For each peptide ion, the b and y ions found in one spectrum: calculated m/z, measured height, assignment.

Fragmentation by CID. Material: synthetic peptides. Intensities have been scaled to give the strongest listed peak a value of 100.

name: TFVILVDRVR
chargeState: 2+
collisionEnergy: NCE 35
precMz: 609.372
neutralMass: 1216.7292
peaks:
- [175.119, 4, "y1"]
- [249.123, 35, "b2"]
- [274.187, 18, "y2"]
- [322.696, 1, "y5^2"]
- [348.192, 35, "b3"]
- [379.238, 5, "y6^2"]
- [430.288, 100, "y3"]
- [435.780, 12, "y7^2"]
- [461.276, 19, "b4"]
- [485.314, 23, "y8^2"]
- [545.315, 4, "y4"]
- [558.848, 10, "y9^2"]
- [574.360, 13, "b5"]
- [644.384, 6, "y5"]
- [673.428, 9, "b6"]
- [757.468, 9, "y6"]
- [788.455, 17, "b7"]
- [870.552, 6, "y7"]
- [944.556, 14, "b8"]
- [969.620, 3, "y8"]
- [1043.625, 18, "b9"]

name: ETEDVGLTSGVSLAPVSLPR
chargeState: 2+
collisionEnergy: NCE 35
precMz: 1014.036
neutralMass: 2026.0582
peaks:
- [385.256, 2, "y3"]
- [472.288, 8, "y4"]
- [475.167, 1, "b4"]
- [571.356, 4, "y5"]
- [574.235, 4, "b5"]
- [631.257, 1, "b6"]
- [668.409, 100, "y6"]
- [727.422, 2, "y15^2"]
- [739.446, 50, "y7"]
- [744.341, 8, "b7"]
- [776.956, 1, "y16^2"]
- [834.470, 2, "y17^2"]
- [845.389, 6, "b8"]
- [852.530, 11, "y8"]
- [898.991, 2, "y18^2"]
- [932.421, 6, "b9"]
- [939.562, 45, "y9"]
- [949.515, 2, "y19^2"]
- [989.442, 3, "b10"]
- [1038.631, 7, "y10"]
- [1088.511, 16, "b11"]
- [1095.652, 18, "y11"]
- [1175.543, 6, "b12"]
- [1182.684, 19, "y12"]
- [1283.732, 24, "y13"]
- [1288.627, 12, "b13"]
- [1359.664, 33, "b14"]
- [1396.816, 3, "y14"]
- [1453.837, 17, "y15"]
- [1552.906, 2, "y16"]
- [1555.785, 7, "b16"]
- [1642.817, 1, "b17"]
- [1755.901, 6, "b18"]

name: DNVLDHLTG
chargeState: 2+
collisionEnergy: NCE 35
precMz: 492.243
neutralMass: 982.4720
peaks:
- [177.087, 7, "y2"]
- [214.119, 2, "y4^2"]
- [230.077, 37, "b2"]
- [290.171, 1, "y3"]
- [328.174, 3, "y6^2"]
- [329.146, 33, "b3"]
- [377.708, 3, "y7^2"]
- [404.203, 2, "b7^2"]
- [427.230, 6, "y4"]
- [434.730, 2, "y8^2"]
- [442.230, 10, "b4"]
- [454.727, 100, "b8^2"]
- [542.257, 22, "y5"]
- [557.257, 2, "b5"]
- [655.341, 61, "y6"]
- [694.315, 4, "b6"]
- [754.409, 19, "y7"]
- [807.400, 18, "b7"]
- [908.447, 1, "b8"]

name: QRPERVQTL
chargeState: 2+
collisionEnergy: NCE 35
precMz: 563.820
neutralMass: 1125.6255
peaks:
- [233.150, 6, "y2"]
- [285.167, 25, "b2"]
- [334.185, 9, "b5^2"]
- [361.208, 3, "y3"]
- [383.720, 6, "b6^2"]
- [421.740, 3, "y7^2"]
- [447.749, 16, "b7^2"]
- [498.273, 38, "b8^2"]
- [499.791, 6, "y8^2"]
- [511.262, 16, "b4"]
- [616.378, 22, "y5"]
- [842.473, 100, "y7"]

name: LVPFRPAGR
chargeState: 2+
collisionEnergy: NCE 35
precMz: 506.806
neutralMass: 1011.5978
peaks:
- [175.119, 2, "y1"]
- [213.160, 3, "b2"]
- [400.230, 100, "y4"]
- [450.264, 7, "y8^2"]
- [613.382, 4, "b5"]
- [800.453, 17, "y7"]
- [838.493, 5, "b8"]

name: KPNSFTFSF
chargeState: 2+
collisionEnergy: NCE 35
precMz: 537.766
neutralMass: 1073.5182
peaks:
- [166.086, 31, "y1"]
- [226.155, 3, "b2"]
- [253.118, 62, "y2"]
- [340.198, 2, "b3"]
- [400.187, 13, "y3"]
- [411.711, 1, "b7^2"]
- [427.230, 4, "b4"]
- [455.227, 22, "b8^2"]
- [501.234, 8, "y4"]
- [574.298, 14, "b5"]
- [648.303, 3, "y5"]
- [675.346, 27, "b6"]
- [735.335, 2, "y6"]
- [822.414, 100, "b7"]
- [849.378, 3, "y7"]
- [909.446, 91, "b8"]

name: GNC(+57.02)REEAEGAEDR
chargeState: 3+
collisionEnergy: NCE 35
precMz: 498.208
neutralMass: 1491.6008
peaks:
- [172.072, 2, "b2"]
- [175.119, 2, "y1"]
- [245.616, 1, "y4^2"]
- [274.127, 3, "y5^2"]
- [290.146, 12, "y2"]
- [332.102, 2, "b3"]
- [338.648, 5, "y6^2"]
- [374.167, 13, "y7^2"]
- [409.167, 20, "b7^2"]
- [419.188, 24, "y3"]
- [438.688, 2, "y8^2"]
- [473.688, 50, "b8^2"]
- [488.203, 3, "b4"]
- [490.226, 16, "y4"]
- [537.717, 15, "b10^2"]
- [547.247, 100, "y5"]
- [581.260, 6, "y10^2"]
- [602.238, 7, "b11^2"]
- [617.246, 4, "b5"]
- [659.752, 3, "b12^2"]
- [661.276, 26, "y11^2"]
- [676.290, 27, "y6"]
- [746.289, 12, "b6"]
- [747.327, 14, "y7"]
- [817.326, 13, "b7"]
- [946.368, 3, "b8"]

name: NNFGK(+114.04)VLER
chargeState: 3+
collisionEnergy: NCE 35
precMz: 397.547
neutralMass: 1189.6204
peaks:
- [175.119, 6, "y1"]
- [209.126, 12, "y3^2"]
- [229.093, 36, "b2"]
- [258.661, 14, "y4^2"]
- [304.162, 49, "y2"]
- [338.164, 16, "b5^2"]
- [376.162, 18, "b3"]
- [379.730, 42, "y5^2"]
- [387.698, 48, "b6^2"]
- [408.240, 26, "y6^2"]
- [417.246, 100, "y3"]
- [433.183, 6, "b4"]
- [444.240, 20, "b7^2"]
- [481.775, 75, "y7^2"]
- [508.762, 2, "b8^2"]
- [516.314, 42, "y4"]
- [538.796, 29, "y8^2"]
- [675.321, 7, "b5"]
- [758.452, 2, "y5"]
- [774.389, 4, "b6"]

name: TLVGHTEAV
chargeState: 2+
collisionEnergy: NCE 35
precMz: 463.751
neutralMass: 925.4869
peaks:
- [189.123, 8, "y2"]
- [215.139, 35, "b2"]
- [314.207, 5, "b3"]
- [356.685, 11, "y7^2"]
- [369.693, 2, "b7^2"]
- [405.211, 21, "b8^2"]
- [413.227, 7, "y8^2"]
- [419.214, 4, "y4"]
- [508.288, 2, "b5"]
- [609.336, 1, "b6"]
- [613.294, 22, "y6"]
- [712.362, 100, "y7"]
- [738.378, 21, "b7"]
- [809.415, 25, "b8"]

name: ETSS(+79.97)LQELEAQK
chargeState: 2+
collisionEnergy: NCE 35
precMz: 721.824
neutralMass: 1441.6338
peaks:
- [231.098, 1, "b2"]
- [275.171, 5, "y2"]
- [346.208, 57, "y3"]
- [423.222, 2, "y7^2"]
- [475.251, 100, "y4"]
- [485.128, 3, "b4"]
- [563.263, 12, "y9^2"]
- [588.335, 68, "y5"]
- [598.212, 4, "b5"]
- [606.779, 5, "y10^2"]
- [657.303, 22, "y11^2"]
- [845.436, 69, "y7"]
- [958.520, 9, "y8"]
- [968.397, 5, "b8"]
- [1097.440, 7, "b9"]
- [1168.477, 2, "b10"]
- [1212.551, 3, "y10"]
- [1296.536, 3, "b11"]
- [1313.599, 1, "y11"]

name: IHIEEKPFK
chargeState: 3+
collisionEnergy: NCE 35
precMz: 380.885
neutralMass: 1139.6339
peaks:
- [147.113, 6, "y1"]
- [196.121, 6, "y3^2"]
- [251.150, 60, "b2"]
- [260.168, 5, "y4^2"]
- [294.181, 6, "y2"]
- [324.689, 38, "y5^2"]
- [364.234, 14, "b3"]
- [389.211, 2, "y6^2"]
- [391.234, 42, "y3"]
- [424.237, 2, "b7^2"]
- [445.753, 100, "y7^2"]
- [493.277, 46, "b4"]
- [497.771, 14, "b8^2"]
- [514.282, 86, "y8^2"]
- [519.329, 5, "y4"]
- [622.320, 16, "b5"]
- [648.372, 12, "y5"]
- [750.414, 2, "b6"]
- [777.414, 9, "y6"]
- [890.498, 1, "y7"]